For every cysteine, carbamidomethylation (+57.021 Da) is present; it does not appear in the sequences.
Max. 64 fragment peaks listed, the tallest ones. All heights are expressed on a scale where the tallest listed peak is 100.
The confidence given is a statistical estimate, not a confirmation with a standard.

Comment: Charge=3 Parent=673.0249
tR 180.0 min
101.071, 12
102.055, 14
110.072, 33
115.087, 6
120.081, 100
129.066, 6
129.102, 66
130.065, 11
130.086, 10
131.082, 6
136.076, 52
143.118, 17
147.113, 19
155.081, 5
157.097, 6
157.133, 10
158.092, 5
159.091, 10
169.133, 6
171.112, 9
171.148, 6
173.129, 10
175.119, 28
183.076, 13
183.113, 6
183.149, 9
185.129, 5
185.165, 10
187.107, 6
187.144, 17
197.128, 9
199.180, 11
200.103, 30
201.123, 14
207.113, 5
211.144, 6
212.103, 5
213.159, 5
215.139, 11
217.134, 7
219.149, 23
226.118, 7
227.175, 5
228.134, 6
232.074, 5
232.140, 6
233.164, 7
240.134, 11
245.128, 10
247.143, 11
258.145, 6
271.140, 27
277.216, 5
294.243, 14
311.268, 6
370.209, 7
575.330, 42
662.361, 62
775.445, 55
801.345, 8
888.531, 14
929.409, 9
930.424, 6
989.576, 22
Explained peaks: 175.119 y1+ +R, 232.140 y2+ +G, 575.330 y5+ +PFV, 662.361 y6+ +S, 775.445 y7+ +I, 888.531 y8+ +L, 989.576 y9+ +T, 200.103 b2+ +AQ, 271.140 b3+ +A, 370.209 b4+ +V, 929.409 b10+, 158.092 y1-NH3+, 183.076 b2-NH3+, 129.066 int(AG), 129.102 int(GV-CO), 143.118 int(AV-CO), 157.097 int(GV), 171.112 int(AV), 173.129 int(VT-CO), 183.113 int(VT-H2O), 187.144 int(TL-CO), 197.128 int(TL-H2O), 199.180 int(LI-CO), 201.123 int(VT), 215.139 int(TL), 217.134 int(PF-CO), 219.149 int(FV-CO), 227.175 int(LI), 228.134 int(AGV), 232.074 int(AC), 240.134 int(GVT-H2O), 245.128 int(PF), 247.143 int(FV), 258.145 int(GVT), 101.071 Q immonium, 102.055 E immonium, 120.081 F immonium
Candidates, best first: {"AQAVACAEAGVTLISPFVGR": 0.99}
Modified residues: only the fixed ones
Molecular formula: C88H145N25O27S
Error: +3.3 ppm
Explained intensity: 72%
Organism: Homo sapiens

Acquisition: The sample is from Homo sapiens. Fragmentation by HCD.